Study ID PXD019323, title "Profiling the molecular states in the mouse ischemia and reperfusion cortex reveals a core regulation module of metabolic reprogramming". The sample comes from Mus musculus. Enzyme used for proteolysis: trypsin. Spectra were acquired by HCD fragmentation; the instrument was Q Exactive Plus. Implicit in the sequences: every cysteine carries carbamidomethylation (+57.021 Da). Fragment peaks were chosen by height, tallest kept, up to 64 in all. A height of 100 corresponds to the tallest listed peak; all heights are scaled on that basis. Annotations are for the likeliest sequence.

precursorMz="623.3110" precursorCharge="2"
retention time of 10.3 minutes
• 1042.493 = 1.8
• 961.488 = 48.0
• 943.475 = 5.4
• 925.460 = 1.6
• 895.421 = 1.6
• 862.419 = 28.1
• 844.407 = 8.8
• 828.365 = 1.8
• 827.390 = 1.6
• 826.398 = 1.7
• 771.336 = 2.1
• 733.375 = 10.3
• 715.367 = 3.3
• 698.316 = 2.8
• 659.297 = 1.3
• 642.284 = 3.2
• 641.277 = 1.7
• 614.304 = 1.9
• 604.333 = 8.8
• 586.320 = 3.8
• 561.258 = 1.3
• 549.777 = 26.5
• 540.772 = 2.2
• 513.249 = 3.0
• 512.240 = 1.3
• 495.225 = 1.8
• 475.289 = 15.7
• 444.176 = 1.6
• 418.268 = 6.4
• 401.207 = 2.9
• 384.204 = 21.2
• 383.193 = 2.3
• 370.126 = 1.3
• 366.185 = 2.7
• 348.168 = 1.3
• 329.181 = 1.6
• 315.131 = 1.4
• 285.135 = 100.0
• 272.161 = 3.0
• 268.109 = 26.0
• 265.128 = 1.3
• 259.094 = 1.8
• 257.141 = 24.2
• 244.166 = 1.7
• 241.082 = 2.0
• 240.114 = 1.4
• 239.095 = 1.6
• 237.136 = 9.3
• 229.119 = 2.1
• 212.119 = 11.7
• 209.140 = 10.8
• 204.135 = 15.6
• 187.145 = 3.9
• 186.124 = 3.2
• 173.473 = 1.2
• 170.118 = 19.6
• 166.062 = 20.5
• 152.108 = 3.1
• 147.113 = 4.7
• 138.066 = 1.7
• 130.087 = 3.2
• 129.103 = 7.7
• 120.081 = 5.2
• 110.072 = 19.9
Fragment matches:
m/z 147.113: y1
m/z 204.135: y2
m/z 418.268: y3
m/z 475.289: y4
m/z 604.333: y5
m/z 733.375: y6
m/z 862.419: y7
m/z 961.488: y8
m/z 549.777: y9^2
m/z 285.135: b2
m/z 384.204: b3
m/z 513.249: b4
m/z 771.336: b6
m/z 1042.493: b8
m/z 129.103: y1-H2O
m/z 130.087: y1-NH3
m/z 186.124: y2-H2O
m/z 586.320: y5-H2O
m/z 715.367: y6-H2O
m/z 844.407: y7-H2O
m/z 943.475: y8-H2O
m/z 540.772: y9-H2O^2
m/z 257.141: a2
m/z 614.304: prec-H2O^2
m/z 209.140: internal HV-CO
m/z 229.119: internal VE
m/z 237.136: internal HV
m/z 241.082: internal EE-H2O
m/z 244.166: internal GK[hydroxyisobutyryl]-CO
m/z 259.094: internal EE
m/z 272.161: internal GK[hydroxyisobutyryl]
m/z 329.181: internal GK[hydroxyisobutyryl]G
m/z 383.193: internal EGK[hydroxyisobutyryl]-H2O
m/z 401.207: internal EGK[hydroxyisobutyryl]
m/z 495.225: internal HVEE
m/z 110.072: immonium H
m/z 120.081: immonium F
Hits:
  FHVEEEGK[hydroxyisobutyryl]GK	90%
Mods: hydroxyisobutyrylation on K8
Monoisotopic mass: 1244.6037 Da
Precursor mass error: +3.0 ppm
Neutral mass: 1244.607 Da
Order not shown by the fragments: none